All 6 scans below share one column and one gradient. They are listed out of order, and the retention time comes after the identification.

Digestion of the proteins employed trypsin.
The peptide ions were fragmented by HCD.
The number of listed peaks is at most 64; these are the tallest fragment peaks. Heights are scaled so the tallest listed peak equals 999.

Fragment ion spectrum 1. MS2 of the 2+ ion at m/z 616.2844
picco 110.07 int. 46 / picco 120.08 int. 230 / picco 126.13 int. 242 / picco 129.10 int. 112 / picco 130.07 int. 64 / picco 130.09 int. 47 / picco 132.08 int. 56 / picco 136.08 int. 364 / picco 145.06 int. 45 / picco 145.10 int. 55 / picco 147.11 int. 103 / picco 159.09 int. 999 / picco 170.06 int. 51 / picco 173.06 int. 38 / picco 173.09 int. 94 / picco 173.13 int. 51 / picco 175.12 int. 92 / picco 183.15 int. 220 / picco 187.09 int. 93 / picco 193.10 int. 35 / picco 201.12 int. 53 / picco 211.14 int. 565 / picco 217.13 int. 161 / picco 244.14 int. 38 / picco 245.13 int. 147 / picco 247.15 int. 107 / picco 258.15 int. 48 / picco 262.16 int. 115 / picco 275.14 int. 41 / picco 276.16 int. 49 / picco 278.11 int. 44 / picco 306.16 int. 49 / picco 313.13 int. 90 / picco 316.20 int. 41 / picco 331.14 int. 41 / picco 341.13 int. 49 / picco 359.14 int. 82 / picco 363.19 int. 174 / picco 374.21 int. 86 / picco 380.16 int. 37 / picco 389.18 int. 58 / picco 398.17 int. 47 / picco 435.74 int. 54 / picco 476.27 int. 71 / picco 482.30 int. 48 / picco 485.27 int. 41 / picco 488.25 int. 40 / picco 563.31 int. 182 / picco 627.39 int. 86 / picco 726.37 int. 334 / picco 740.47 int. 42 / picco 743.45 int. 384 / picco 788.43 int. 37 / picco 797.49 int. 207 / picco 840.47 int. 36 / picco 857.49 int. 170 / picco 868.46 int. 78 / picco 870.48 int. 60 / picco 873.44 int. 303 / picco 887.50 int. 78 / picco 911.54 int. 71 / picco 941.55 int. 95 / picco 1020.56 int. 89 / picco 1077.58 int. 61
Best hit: N[Deamidated]GWFYSLSEK (almost certain)
Ion assignments: imm. F = 120.08 | y1-H2O+ = 129.10 | y1-NH3+ = 130.09 | imm. Y = 136.08 | a2+ = 145.06 | y1+ = 147.11 | imm. W = 159.09 | b2+ = 173.06 | int SL-CO = 173.13 | int SL = 201.12 | y2-H2O+ = 258.15 | y2+ = 276.16 | a3+ = 331.14 | b3-H2O+ = 341.13 | b3+ = 359.14 | y3+ = 363.19 | int FYS-H2O = 380.16 | int FYS = 398.17 | y4+ = 476.27 | y5+ = 563.31 | y6+ = 726.37 | y7+ = 873.44
Elution time: 57.1 minutes

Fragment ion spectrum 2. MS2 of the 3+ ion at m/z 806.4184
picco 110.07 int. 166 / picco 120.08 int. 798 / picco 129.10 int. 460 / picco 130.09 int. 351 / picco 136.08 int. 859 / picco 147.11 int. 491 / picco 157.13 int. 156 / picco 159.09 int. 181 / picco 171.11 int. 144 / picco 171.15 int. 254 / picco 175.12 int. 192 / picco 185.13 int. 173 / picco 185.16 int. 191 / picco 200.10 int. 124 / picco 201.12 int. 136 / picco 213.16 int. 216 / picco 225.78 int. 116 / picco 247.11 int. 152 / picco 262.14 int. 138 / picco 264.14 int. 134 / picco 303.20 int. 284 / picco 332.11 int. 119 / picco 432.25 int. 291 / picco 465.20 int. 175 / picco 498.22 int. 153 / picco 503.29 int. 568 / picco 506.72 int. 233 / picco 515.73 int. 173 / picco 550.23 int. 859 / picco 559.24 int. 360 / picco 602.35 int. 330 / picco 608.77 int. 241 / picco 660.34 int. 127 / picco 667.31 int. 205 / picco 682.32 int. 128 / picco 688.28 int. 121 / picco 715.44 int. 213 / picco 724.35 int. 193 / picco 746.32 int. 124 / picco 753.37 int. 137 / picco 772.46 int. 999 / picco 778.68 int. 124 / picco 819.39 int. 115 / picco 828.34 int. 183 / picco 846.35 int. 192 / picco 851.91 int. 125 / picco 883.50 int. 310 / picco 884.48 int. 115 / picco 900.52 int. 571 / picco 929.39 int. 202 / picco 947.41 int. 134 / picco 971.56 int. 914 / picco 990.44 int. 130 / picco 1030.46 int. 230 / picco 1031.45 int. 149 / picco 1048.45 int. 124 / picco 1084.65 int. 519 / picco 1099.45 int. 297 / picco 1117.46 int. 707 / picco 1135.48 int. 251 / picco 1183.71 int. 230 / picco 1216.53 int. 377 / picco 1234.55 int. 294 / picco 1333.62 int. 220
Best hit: TN[Deamidated]DLAGDGTTTSVVLAQGLVAEGVK (highly likely)
Ion assignments: y1-H2O+ = 129.10 | y1-NH3+ = 130.09 | y1+ = 147.11 | int LA-CO = 157.13 | int GL = 171.11 | int LA = 185.13 | int VL-CO = 185.16 | int AQ = 200.10 | int VL = 213.16 | y3+ = 303.20 | b3+ = 332.11 | y4+ = 432.25 | b5-H2O+ = 498.22 | y5+ = 503.29 | y6+ = 602.35 | b7+ = 688.28 | y7+ = 715.44 | y8+ = 772.46 | b9-H2O+ = 828.34 | b9+ = 846.35 | y9-NH3+ = 883.50 | y9+ = 900.52 | b10-H2O+ = 929.39 | b10+ = 947.41 | y10+ = 971.56 | b11+ = 1048.45 | y11+ = 1084.65 | b12-H2O+ = 1117.46 | b12+ = 1135.48 | y12+ = 1183.71 | b13-H2O+ = 1216.53 | b13+ = 1234.55 | b14+ = 1333.62
Elution time: 63.6 minutes

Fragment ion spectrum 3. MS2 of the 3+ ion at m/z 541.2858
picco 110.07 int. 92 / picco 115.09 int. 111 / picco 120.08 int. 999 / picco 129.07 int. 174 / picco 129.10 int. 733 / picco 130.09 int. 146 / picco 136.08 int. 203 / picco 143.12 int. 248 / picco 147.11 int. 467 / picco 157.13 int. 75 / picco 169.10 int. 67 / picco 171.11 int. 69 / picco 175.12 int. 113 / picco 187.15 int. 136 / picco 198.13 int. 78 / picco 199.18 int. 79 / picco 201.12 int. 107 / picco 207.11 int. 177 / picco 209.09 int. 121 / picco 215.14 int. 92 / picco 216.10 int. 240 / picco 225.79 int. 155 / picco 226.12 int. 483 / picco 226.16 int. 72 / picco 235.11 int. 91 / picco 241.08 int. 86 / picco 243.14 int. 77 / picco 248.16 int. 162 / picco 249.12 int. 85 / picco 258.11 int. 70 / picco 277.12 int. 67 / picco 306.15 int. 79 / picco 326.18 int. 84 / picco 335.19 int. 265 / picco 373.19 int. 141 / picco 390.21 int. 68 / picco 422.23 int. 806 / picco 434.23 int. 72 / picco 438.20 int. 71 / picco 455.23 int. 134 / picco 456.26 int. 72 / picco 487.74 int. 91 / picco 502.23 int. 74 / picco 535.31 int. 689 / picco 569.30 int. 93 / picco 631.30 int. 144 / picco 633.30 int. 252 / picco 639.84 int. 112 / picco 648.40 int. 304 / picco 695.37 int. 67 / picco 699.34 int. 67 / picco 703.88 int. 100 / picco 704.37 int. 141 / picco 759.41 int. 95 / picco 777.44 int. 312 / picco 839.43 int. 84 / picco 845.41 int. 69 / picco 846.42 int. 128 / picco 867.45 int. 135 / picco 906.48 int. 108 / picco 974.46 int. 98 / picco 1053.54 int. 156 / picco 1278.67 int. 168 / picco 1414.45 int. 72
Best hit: TNKPQFQ[Deamidated]EIISSTK (almost certain)
Ion assignments: imm. F = 120.08 | y1-H2O+ = 129.10 | y1-NH3+ = 130.09 | y1+ = 147.11 | int PQ-CO = 198.13 | int IS = 201.12 | b2+ = 216.10 | int PQ = 226.12 | int KP = 226.16 | y2+ = 248.16 | int FQ[Deamidated]-CO = 249.12 | int FQ[Deamidated] = 277.12 | b3-H2O+ = 326.18 | y3+ = 335.19 | int PQF = 373.19 | y4+ = 422.23 | b8++ = 487.74 | int PQFQ[Deamidated] = 502.23 | y5+ = 535.31 | b5+ = 569.30 | y11++ = 639.84 | y6+ = 648.40 | y12-NH3++ = 695.37 | b6-NH3+ = 699.34 | y12++ = 703.88 | y7-H2O+ = 759.41 | y7+ = 777.44 | b7+ = 845.41 | y8+ = 906.48 | b8+ = 974.46 | y9+ = 1053.54 | y11+ = 1278.67
Elution time: 31.3 minutes

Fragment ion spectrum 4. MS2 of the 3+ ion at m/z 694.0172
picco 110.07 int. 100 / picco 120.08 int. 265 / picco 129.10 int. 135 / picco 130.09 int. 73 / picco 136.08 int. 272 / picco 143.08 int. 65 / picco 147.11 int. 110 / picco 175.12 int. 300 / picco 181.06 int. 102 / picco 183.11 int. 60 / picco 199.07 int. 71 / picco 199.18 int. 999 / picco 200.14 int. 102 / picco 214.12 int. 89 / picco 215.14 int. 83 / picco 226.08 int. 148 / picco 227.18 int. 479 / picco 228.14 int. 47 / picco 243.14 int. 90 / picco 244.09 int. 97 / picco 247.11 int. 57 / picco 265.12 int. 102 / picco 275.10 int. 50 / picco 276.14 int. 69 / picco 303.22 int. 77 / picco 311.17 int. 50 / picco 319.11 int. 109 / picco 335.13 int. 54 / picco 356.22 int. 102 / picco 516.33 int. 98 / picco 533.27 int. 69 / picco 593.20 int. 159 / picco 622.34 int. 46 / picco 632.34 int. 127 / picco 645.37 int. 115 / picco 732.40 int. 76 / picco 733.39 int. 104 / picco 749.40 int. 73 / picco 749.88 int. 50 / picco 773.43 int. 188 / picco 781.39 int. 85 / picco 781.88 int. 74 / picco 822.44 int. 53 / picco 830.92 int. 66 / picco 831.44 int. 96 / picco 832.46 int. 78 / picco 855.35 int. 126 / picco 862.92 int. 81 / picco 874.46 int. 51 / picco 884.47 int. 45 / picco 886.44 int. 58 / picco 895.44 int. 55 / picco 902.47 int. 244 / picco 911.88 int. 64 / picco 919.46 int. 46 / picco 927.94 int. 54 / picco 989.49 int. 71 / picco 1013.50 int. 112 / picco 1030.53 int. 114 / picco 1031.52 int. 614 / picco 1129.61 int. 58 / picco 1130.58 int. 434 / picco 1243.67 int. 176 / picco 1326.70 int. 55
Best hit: LLEYGNM[Oxidation]LVQ[Deamidated]EQENVKR (almost certain)
Ion assignments: imm. Y = 136.08 | y1+ = 175.12 | a2+ = 199.18 | int NV = 214.12 | int LE-CO = 215.14 | int EN-H2O = 226.08 | b2+ = 227.18 | int LE = 243.14 | int EN = 244.09 | y2+ = 303.22 | int GNM[Oxidation] = 319.11 | int YGN = 335.13 | b3+ = 356.22 | y4+ = 516.33 | y10++ = 622.34 | y5+ = 645.37 | y6+ = 773.43 | y13++ = 781.39 | y14-CH4SO++ = 830.92 | y14++ = 862.92 | y7-H2O+ = 884.47 | y7+ = 902.47 | y8-H2O+ = 1013.50 | y8+ = 1031.52 | y9+ = 1130.58 | y10+ = 1243.67 | y11-CH4SO+ = 1326.70
Elution time: 36.4 minutes

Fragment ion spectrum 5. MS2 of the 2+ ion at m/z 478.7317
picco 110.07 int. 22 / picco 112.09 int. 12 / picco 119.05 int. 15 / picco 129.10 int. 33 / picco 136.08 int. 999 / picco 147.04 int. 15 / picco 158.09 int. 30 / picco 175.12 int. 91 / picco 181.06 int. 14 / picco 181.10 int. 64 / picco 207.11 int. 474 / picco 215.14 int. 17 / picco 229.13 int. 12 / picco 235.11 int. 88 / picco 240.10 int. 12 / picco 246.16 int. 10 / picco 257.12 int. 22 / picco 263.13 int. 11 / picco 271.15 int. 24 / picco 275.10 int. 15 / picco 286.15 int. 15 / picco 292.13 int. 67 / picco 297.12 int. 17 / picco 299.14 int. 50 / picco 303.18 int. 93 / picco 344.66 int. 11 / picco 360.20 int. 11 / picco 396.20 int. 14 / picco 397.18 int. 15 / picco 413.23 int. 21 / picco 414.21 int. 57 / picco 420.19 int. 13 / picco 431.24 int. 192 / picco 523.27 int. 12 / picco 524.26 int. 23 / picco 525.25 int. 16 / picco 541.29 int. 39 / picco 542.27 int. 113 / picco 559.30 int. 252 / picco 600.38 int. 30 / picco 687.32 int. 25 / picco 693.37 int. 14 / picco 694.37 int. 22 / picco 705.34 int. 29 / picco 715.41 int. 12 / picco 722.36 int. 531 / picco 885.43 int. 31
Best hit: AYYQQGAR (almost certain)
Ion assignments: imm. R-NH3 = 112.09 | imm. Y = 136.08 | y1-NH3+ = 158.09 | y1+ = 175.12 | a2+ = 207.11 | y2-NH3+ = 229.13 | b2+ = 235.11 | y2+ = 246.16 | int QQ = 257.12 | y3-NH3+ = 286.15 | int YQ = 292.13 | y3+ = 303.18 | y4-H2O+ = 413.23 | y4-NH3+ = 414.21 | int YQQ = 420.19 | y4+ = 431.24 | y5-NH3+ = 542.27 | y5+ = 559.30 | y6-NH3+ = 705.34 | y6+ = 722.36 | y7+ = 885.43
Elution time: 16.6 minutes

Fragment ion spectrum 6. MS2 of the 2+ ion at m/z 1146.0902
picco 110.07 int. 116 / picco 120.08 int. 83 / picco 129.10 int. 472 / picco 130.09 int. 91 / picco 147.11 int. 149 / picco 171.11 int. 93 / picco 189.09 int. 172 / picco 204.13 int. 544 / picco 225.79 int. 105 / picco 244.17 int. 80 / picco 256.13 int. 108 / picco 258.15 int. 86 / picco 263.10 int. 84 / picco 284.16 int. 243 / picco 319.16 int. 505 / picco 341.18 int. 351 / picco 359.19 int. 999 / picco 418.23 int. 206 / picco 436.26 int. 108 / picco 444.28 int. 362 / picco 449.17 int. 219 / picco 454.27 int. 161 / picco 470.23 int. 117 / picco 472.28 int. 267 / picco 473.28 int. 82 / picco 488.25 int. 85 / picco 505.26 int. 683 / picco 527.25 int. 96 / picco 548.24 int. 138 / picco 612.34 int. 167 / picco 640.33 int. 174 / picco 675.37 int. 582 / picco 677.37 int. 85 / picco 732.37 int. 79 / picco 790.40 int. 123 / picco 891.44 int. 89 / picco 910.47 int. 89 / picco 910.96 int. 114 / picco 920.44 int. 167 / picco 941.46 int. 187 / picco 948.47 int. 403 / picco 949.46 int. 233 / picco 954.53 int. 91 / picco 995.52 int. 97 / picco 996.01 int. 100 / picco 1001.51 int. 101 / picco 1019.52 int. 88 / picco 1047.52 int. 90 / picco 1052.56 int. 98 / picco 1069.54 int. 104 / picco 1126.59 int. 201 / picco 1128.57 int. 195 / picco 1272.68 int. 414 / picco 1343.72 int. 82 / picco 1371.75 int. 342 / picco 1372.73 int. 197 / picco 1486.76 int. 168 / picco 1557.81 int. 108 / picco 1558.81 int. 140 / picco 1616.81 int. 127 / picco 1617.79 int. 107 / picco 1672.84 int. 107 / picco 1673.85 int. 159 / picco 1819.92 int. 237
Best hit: STLGIFDADVKPVGTDGISVDGK (almost certain)
Ion assignments: imm. F = 120.08 | y1-H2O+ = 129.10 | y1-NH3+ = 130.09 | y1+ = 147.11 | int LG = 171.11 | b2+ = 189.09 | y2+ = 204.13 | int VGT = 258.15 | int FD = 263.10 | b3-H2O+ = 284.16 | y3+ = 319.16 | b4-H2O+ = 341.18 | b4+ = 359.19 | y4+ = 418.23 | a5+ = 444.28 | int FDAD = 449.17 | b5-H2O+ = 454.27 | int PVGTD = 470.23 | b5+ = 472.28 | y5+ = 505.26 | int PVGTDG = 527.25 | y7+ = 675.37 | y14-H2O++ = 677.37 | y8+ = 790.40 | y9+ = 891.44 | y18++ = 910.47 | b9+ = 920.44 | y10+ = 948.47 | y20++ = 995.52 | b10-H2O+ = 1001.51 | b10+ = 1019.52 | y11+ = 1047.52 | y12-H2O+ = 1126.59 | y13+ = 1272.68 | b13+ = 1343.72 | y14+ = 1371.75 | y15+ = 1486.76 | y16+ = 1557.81 | y16+ M+1 = 1558.81 | b16+ = 1616.81 | y17+ = 1672.84 | b17+ = 1673.85 | y18+ = 1819.92
Elution time: 56.4 minutes